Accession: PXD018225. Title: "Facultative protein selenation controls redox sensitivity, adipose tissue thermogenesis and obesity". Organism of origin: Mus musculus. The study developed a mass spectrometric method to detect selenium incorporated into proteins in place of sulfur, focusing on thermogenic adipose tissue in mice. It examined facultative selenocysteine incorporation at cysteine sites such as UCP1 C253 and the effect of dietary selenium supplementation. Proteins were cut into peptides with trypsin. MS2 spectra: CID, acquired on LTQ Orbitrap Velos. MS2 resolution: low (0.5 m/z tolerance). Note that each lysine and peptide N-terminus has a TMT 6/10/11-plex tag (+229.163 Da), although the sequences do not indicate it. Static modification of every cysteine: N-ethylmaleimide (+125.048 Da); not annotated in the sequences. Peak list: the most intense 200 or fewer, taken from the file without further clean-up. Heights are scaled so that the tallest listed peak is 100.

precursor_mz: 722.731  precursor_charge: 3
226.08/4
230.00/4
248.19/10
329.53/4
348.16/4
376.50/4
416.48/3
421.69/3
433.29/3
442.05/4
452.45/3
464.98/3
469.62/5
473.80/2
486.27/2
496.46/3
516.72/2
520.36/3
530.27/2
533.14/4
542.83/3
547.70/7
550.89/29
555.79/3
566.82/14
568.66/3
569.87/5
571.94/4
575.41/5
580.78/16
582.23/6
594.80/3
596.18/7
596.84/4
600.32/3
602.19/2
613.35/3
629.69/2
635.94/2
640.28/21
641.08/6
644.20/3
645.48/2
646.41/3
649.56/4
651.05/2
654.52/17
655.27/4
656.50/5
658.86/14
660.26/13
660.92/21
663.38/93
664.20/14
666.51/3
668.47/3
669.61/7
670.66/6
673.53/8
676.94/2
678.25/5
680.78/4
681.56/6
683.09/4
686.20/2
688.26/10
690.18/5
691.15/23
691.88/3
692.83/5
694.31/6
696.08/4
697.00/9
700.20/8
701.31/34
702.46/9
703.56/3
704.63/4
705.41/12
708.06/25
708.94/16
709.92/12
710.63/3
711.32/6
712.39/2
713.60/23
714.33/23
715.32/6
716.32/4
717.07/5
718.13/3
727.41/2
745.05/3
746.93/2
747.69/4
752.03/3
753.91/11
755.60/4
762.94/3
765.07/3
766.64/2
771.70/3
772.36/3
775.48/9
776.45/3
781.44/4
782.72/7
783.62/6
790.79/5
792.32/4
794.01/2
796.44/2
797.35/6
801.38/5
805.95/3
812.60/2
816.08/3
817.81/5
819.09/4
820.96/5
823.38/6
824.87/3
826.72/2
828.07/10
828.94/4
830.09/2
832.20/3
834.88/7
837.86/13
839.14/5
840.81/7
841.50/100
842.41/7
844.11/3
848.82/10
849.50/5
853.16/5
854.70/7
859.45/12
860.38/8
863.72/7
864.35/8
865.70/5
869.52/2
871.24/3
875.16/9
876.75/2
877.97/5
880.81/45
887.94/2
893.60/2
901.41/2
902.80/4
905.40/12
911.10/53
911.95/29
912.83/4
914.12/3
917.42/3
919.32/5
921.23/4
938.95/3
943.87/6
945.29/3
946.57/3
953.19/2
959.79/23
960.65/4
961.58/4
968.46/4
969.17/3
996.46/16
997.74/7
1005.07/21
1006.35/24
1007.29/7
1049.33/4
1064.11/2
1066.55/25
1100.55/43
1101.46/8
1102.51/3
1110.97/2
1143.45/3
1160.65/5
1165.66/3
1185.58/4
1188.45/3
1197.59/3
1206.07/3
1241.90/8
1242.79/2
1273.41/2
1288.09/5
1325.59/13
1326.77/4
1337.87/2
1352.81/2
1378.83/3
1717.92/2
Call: VSPSIQPQPQSQPTSLSR
Estimated confidence: probable
Modifications: only the fixed ones
Elemental formula: C90[13C]4H157N26[15N]O31
Intensity explained: 26%
Protein: Tensin-1 (Tns1, E9Q0S6)
Protein positions: 153-170
Organism: Mus musculus
Assigned peaks: 550.89: y10++; 600.32: b4; 654.52: y12-H2O++; 660.26: y6; 663.38: y12++; 713.60: b5; 753.91: b12++; 841.50: b6; 842.41: b6 isotope; 996.46: b17++; 1066.55: b8; 1100.55: y10; 1101.46: y10 isotope; 1325.59: y12; 1326.77: y12 isotope; 1378.83: b11